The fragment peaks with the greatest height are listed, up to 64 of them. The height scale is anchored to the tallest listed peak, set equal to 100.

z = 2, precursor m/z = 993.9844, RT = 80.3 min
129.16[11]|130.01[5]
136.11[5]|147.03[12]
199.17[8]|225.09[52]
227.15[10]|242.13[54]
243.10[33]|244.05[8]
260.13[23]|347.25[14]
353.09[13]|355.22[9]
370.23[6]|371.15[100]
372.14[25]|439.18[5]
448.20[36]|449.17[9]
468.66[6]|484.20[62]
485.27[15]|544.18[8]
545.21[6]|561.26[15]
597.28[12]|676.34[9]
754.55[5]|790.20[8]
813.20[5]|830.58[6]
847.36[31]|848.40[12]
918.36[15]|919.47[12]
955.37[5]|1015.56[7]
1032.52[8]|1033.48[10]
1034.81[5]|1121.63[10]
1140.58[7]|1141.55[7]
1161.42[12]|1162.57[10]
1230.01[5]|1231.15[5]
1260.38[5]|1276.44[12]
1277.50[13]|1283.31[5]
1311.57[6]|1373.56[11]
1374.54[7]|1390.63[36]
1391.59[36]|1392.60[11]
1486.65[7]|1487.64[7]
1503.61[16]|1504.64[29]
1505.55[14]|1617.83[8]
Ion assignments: 371.15 = b3+, 484.20 = b4+, 225.09 = b2-H2O+, 448.20 = y4+, 1391.59 = y13+ M+1, 1390.63 = y13+, 847.36 = y8+, 372.14 = b3+ M+1, 1503.61 = y14+, 485.27 = b4+ M+1, 918.36 = y9+, 561.26 = y5+, 347.25 = y3+, 353.09 = b3-H2O+, 1276.44 = y12+, 147.03 = y1+, 1161.42 = y11+, 848.40 = y8+ M+1, 597.28 = b5+, 1373.56 = y13-NH3+, 1162.57 = y11+ M+1, 676.34 = y6+, 449.17 = y4+ M+1, 544.18 = y5-NH3+, 1032.52 = y10+, 790.20 = y7+, 1374.54 = y13-NH3+ M+1, 1486.65 = y14-NH3+, 1487.64 = y14-NH3+ M+1, 1140.58 = b10+, 1311.57 = b12+, 955.37 = b8+
Suggested sequence: [Acetyl]-SLQIINDENAGNDITAEK (70%); or [Acetyl]-SLQLINDENAGNDITAEK (30%)

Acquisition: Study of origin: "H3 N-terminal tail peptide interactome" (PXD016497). Sample source (organism): Xenopus laevis. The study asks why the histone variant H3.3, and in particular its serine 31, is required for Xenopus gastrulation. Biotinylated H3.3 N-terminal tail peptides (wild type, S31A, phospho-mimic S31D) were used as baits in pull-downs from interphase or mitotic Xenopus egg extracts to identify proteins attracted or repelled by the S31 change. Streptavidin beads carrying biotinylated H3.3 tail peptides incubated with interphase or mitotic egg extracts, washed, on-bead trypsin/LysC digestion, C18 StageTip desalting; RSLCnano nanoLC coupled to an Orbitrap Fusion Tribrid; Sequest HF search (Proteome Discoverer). Conditions of this sample: material: egg extract; extract: biotinylated H3.3 N-terminal tail peptide pull-down, streptavidin beads. Proteolytic enzyme: trypsin. Fragmentation method: HCD. Expect fragment mass errors of up to 0.5 m/z.